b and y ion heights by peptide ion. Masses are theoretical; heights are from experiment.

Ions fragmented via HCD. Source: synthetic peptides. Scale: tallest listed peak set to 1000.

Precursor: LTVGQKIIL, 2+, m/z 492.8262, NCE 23
-----
132.102/1000 y1
215.139/215 b2
245.186/397 y2
671.445/187 y6
740.466/458 b7
770.513/344 y7
853.551/555 b8
871.561/101 y8
-----

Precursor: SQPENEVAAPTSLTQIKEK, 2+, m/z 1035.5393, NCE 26
-----
216.098/59 b2
276.155/13 y2
404.250/39 y3
442.193/8 b4
517.334/31 y4
556.236/8 b5
645.393/12 y5
685.279/40 b6
746.441/32 y6
784.347/60 b7
814.946/24 y15²⁺
855.384/68 b8
926.421/118 b9
927.994/1000 y17²⁺
962.487/27 b18²⁺
1144.657/319 y10
1215.694/141 y11
1286.731/164 y12
1385.800/62 y13
1514.842/9 y14
-----

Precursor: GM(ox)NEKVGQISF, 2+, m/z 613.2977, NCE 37
-----
166.086/1000 y1
205.064/268 b2
253.118/947 y2
319.107/139 b3
366.202/25 y3
366.671/24 b7²⁺
430.700/21 b8²⁺
448.150/200 b4
487.242/5 b9²⁺
576.245/57 b5
675.313/143 b6
732.334/71 b7
778.446/51 y7
860.393/253 b8
907.488/9 y8
973.477/17 b9
1021.531/24 y9
-----

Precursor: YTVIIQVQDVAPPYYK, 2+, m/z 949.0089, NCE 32
-----
147.113/45 y1
265.118/103 b2
310.176/46 y2
364.187/112 b3
477.271/122 b4
570.292/150 y4
590.355/32 b5
667.345/1000 y5
718.413/40 b6
738.382/140 y6
837.451/32 y7
952.477/73 y8
1080.536/102 y9
1179.604/124 y10
1307.663/93 y11
1420.747/96 y12
-----

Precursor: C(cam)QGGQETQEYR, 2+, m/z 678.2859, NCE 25
-----
175.119/101 y1
289.096/530 b2
338.182/182 y2
346.118/135 b3
403.139/72 b4
467.225/134 y3
477.220/10 y7²⁺
531.198/65 b5
534.241/14 y9²⁺
595.283/137 y4
598.271/65 y10²⁺
660.241/60 b6
696.331/256 y5
761.288/32 b7
825.374/261 y6
889.347/27 b8
953.432/124 y7
1010.454/189 y8
1018.389/45 b9
1067.475/1000 y9
1181.453/21 b10
1195.534/10 y10
-----

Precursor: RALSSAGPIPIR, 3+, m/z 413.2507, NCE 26
-----
175.119/87 y1
193.132/56 y3²⁺
228.146/9 b2
288.203/21 y2
293.669/25 b6²⁺
298.200/120 y5²⁺
322.180/38 b7²⁺
326.711/23 y6²⁺
341.230/26 b3
370.706/35 b8²⁺
385.256/1000 y3
428.262/34 b4
498.340/100 y4
515.294/268 b5
586.331/163 b6
595.393/310 y5
643.352/653 b7
652.414/188 y6
723.451/17 y7
853.489/17 b9
-----

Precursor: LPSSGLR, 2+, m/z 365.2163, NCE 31
-----
175.119/68 y1
211.144/56 b2
308.674/1000 y6²⁺
345.224/41 y3
432.257/245 y4
519.289/836 y5
616.341/475 y6
-----

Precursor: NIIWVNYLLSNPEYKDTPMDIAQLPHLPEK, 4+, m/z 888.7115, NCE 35
-----
147.113/68 y1
228.134/1000 b2
276.155/28 y2
341.218/509 b3
360.706/30 y6²⁺
373.208/536 y3
481.277/13 y8²⁺
486.292/155 y4
516.795/22 y9²⁺
527.298/145 b4
623.351/56 y5
626.366/46 b5
720.404/516 y6
744.898/57 y13²⁺
795.421/13 y14²⁺
833.488/96 y7
903.472/26 b7
916.982/33 y16²⁺
961.547/73 y8
998.514/32 y17²⁺
1032.584/124 y9
1060.546/16 b27³⁺
1111.562/103 y19²⁺
1145.668/70 y10
1168.583/34 y20²⁺
1212.099/81 y21²⁺
1260.695/52 y11
1268.641/76 y22²⁺
1325.183/44 y23²⁺
1406.715/28 y24²⁺
1463.736/28 y25²⁺
1488.788/135 y13
1513.271/16 y26²⁺
1589.836/33 y14
1704.863/35 y15
1832.958/17 y16
-----

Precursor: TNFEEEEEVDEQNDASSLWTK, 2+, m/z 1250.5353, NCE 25
-----
216.098/87 b2
248.160/306 y2
363.166/110 b3
434.240/315 y3
492.209/105 b4
547.324/110 y4
621.251/108 b5
634.356/97 y5
721.388/281 y6
750.294/123 b6
792.425/129 y7
907.452/240 y8
1008.379/344 b8
1021.495/263 y9
1107.448/324 b9
1149.553/257 y10
1278.596/291 y11
1393.623/1000 y12
1492.691/377 y13
1621.734/273 y14
1750.777/235 y15
-----

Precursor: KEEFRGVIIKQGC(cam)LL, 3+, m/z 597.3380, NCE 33
-----
132.102/552 y1
245.186/452 y2
258.145/83 b2
345.682/63 b5²⁺
374.193/36 b6²⁺
387.187/44 b3
405.217/77 y3
423.727/157 b7²⁺
462.238/18 y4
480.269/417 b8²⁺
536.811/338 b9²⁺
590.297/96 y5
600.859/191 b10²⁺
628.879/22 y11²⁺
664.888/159 b11²⁺
690.357/60 b5
693.399/139 b12²⁺
702.413/274 y12²⁺
718.392/270 y6
747.378/35 b6
766.935/373 y13²⁺
773.414/134 b13²⁺
829.956/52 b14²⁺
831.456/1000 y14²⁺
846.447/95 b7
959.531/111 b8
1072.615/262 b9
1200.710/47 b10
-----

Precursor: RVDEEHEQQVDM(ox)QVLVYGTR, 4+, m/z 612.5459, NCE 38
-----
175.119/191 y1
333.188/108 y3
371.204/155 b3
383.678/102 b6²⁺
448.199/134 b7²⁺
496.251/555 y4
500.246/26 b4
504.884/23 b12³⁺
512.228/256 b8²⁺
576.257/647 b9²⁺
595.320/611 y5
625.792/214 b10²⁺
629.289/183 b5
683.305/757 b11²⁺
708.404/1000 y6
756.823/180 b12²⁺
766.348/201 b6
807.472/121 y7
820.852/114 b13²⁺
895.390/173 b7
1023.449/100 b8
-----